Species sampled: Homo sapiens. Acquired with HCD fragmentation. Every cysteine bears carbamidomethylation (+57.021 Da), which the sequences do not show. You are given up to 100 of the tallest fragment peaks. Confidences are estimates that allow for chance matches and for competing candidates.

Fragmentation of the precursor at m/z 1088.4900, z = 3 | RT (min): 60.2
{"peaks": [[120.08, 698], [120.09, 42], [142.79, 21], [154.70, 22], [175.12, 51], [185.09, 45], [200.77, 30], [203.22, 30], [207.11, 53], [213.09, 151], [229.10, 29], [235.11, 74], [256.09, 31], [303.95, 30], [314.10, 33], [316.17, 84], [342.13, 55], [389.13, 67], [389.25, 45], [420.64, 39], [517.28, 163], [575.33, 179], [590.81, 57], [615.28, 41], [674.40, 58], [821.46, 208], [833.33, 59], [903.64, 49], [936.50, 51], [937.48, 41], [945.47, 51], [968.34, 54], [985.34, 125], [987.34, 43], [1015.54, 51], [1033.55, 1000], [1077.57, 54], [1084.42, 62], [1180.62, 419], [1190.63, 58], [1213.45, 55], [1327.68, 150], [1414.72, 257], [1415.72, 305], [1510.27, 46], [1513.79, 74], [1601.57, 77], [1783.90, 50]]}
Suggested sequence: [+43.0058]-KSCPRPDEAEDSSEFASFFPDFIWTVR
Assignment confidence: very likely
PTMs: carbamylation on the N-terminus; Theoretical neutral mass: 3262.4666 Da; Precursor error: -5.6 ppm; Matched intensity: 70%; Source protein: Guanylate-binding protein 4 (GBP4, Q96PP9); Residues: 170-196; Order not fixed by the main ion series: K1-A16, I23-V26
Ion assignments:
120.08	immonium F
175.12	y1
185.09	internal PD-CO
207.11	internal SF-CO
213.09	internal PD
235.11	internal SF
342.13	internal PDE
517.28	y8^2
590.81	y9^2
674.40	y5
821.46	y6
936.50	y7
1015.54	y8-H2O
1033.55	y8
1180.62	y9
1327.68	y10
1414.72	y11
1415.72	y11 M+1